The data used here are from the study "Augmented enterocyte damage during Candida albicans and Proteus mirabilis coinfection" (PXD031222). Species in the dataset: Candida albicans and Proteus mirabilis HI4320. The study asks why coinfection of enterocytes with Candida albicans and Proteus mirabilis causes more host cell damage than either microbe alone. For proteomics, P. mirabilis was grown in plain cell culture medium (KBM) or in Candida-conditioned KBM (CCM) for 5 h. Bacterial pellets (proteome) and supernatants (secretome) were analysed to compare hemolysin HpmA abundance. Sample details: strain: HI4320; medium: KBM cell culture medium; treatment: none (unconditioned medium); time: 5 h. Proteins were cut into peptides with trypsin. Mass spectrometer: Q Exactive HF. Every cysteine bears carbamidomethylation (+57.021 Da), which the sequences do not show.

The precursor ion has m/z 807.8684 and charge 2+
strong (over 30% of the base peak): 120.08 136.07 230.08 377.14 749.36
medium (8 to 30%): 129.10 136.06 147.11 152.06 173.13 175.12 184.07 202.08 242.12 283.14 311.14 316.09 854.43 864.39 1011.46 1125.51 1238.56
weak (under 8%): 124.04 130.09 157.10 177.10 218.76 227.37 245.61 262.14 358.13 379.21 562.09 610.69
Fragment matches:
imm F: 120.08
b3: 377.14
y7: 749.36
b2: 230.08
y10: 1125.51
y1: 175.12
y8: 864.39
a2: 202.08
y9: 1011.46
y3: 379.21
Peptide candidates:
  NDFINFDGNAQGFR - 99%
Molecular formula: C71H99N21O23
Monoisotopic mass: 1613.7223 Da
Intensity explained: 55%
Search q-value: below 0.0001
Protein: Deoxyguanosinetriphosphate triphosphohydrolase (PMI3501, B4F2R6)
Position in protein: 156-169
Taxon: Proteus mirabilis
Observed mass: 1613.722 Da
Stretches of unproven order: N1-D2, G8-Q11, G12-F13